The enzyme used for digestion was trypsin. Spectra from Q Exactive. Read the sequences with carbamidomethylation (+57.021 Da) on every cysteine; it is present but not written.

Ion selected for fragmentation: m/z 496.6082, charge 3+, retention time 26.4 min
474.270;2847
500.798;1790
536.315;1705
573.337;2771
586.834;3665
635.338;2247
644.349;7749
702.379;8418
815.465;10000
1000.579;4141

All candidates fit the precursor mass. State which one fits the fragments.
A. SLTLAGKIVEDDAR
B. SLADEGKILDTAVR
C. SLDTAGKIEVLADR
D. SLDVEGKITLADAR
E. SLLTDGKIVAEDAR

(C)
Matched b and y ions: 1 for A, 1 for B, 9 for C, 2 for D and 1 for E.

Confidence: high
Ion assignments:
- 815.465: y7
- 702.379: y6
- 644.349: y12²⁺
- 1000.579: y9
- 586.834: y11²⁺
- 474.270: y4
- 573.337: y5
- 635.338: y12-H2O²⁺
- 500.798: y9²⁺
- 536.315: y10²⁺